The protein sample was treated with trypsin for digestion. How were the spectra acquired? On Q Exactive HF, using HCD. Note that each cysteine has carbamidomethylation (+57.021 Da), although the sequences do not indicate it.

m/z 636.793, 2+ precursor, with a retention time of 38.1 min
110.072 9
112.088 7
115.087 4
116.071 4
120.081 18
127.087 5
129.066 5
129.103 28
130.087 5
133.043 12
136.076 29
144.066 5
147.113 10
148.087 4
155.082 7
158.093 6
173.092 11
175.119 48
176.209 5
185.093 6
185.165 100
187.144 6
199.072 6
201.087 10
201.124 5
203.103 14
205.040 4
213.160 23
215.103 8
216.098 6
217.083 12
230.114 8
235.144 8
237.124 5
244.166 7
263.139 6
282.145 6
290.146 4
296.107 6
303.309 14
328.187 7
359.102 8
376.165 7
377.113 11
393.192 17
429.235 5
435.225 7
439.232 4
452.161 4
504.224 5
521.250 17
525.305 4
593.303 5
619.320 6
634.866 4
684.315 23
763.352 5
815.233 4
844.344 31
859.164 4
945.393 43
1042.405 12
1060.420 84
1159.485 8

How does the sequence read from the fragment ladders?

The 2+ precursor at m/z 636.793 corresponds to a neutral mass of 1271.571 Da.

y series, read from the C-terminus, beginning at water plus a proton (19.018):
y1 175.119: +156.101 = R
y3 393.192: +218.073 = maybe A + M(+15.99), or M + S; order not shown
y4 521.250: +128.058 = Q
y5 684.315: +163.065 = Y
y6 844.344: +160.029 = C(+57.02)
y7 945.393: +101.049 = T
y8 1060.420: +115.027 = D
y9 1159.485: +99.065 = V
Last y -> MH+ (whole peptide): 113.09 = L/I

b ions: N-terminus first, starting mass one proton (1.007):
b2 213.160: +212.153 = maybe L/I + V; order not shown
b3 328.187: +115.027 = D
b4 429.235: +101.048 = T

Result: LVDTCYQ[218.073]R, incomplete where a mass is shown. Leu and Ile weigh the same, so both are written L.

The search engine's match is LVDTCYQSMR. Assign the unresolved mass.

SM weighs 218.073, for the gap of 218.073.
Its calculated mass is 1271.564 Da, and the precursor gives 1271.571.

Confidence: 0.99
Matched peaks: a2 (185.17); y8 (1060.42); y1 (175.12); y7 (945.39); y6 (844.34); imm Y (136.08); y5 (684.32); b2 (213.16); y4 (521.25); y3 (393.19); imm C(cam) (133.04); y8-H2O (1042.41); internal DT (217.08); internal DTC (377.11); y9 (1159.49); internal DTC-H2O (359.10); internal VD (215.10); imm R-NH3 (112.09); y3-NH3 (376.17); b3 (328.19); y1-NH3 (158.09); internal QS (216.10); internal DT-H2O (199.07); y4-NH3 (504.22); b4 (429.24); internal CYQ (452.16)